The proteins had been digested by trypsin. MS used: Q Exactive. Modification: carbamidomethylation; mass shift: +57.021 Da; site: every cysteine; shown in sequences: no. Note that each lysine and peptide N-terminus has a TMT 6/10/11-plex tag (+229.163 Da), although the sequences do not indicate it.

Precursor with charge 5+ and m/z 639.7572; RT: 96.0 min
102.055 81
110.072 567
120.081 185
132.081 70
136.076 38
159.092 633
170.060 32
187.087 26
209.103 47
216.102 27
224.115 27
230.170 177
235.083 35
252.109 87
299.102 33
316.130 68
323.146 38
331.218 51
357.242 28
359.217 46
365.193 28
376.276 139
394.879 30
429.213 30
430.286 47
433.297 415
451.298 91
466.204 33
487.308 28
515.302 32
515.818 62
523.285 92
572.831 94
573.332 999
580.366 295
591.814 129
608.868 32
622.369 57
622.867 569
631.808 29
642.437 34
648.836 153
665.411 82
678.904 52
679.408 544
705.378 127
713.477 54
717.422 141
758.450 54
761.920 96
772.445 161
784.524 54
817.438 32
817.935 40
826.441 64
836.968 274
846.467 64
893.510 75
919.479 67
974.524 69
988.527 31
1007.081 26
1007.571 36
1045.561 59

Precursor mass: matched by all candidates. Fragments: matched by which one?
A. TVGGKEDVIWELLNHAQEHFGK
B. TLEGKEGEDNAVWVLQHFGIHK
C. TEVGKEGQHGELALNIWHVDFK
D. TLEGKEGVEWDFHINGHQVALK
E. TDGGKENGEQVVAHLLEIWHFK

Option A: TVGGKEDVIWELLNHAQEHFGK. How many b and y ions match? 28 for A, 2 for B, 3 for C, 2 for D and 3 for E.

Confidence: secure, 99%
Labelled peaks:
mz,ion
573.332,b7 2+
159.092,immonium W
622.867,b8 2+
110.072,immonium H
679.408,b9 2+
433.297,y2
580.366,y3
836.968,b11 2+
120.081,immonium F
230.170,tag ion
772.445,b10 2+
648.836,y9 2+
717.422,y4
376.276,y1
591.814,y8 2+
705.378,y10 2+
761.920,y11 2+
523.285,y7 2+
451.298,b5 2+
252.109,internal-NH
102.055,immonium E
893.510,b12 2+
974.524,y6
316.130,internal-WE
919.479,y13 2+
846.467,y5
826.441,y12 2+
515.818,b6 2+
1045.561,y7
331.218,b1
209.103,internal-HA
430.286,b2
359.217,y4 2+
817.935,y12-NH3 2+
323.146,internal-NHA
466.204,internal-HAQE
817.438,y12-H2O 2+
394.879,y8 3+
429.213,internal-IWE
365.193,internal-LNH
487.308,b3
224.115,internal-NH-CO
1007.081,b14 2+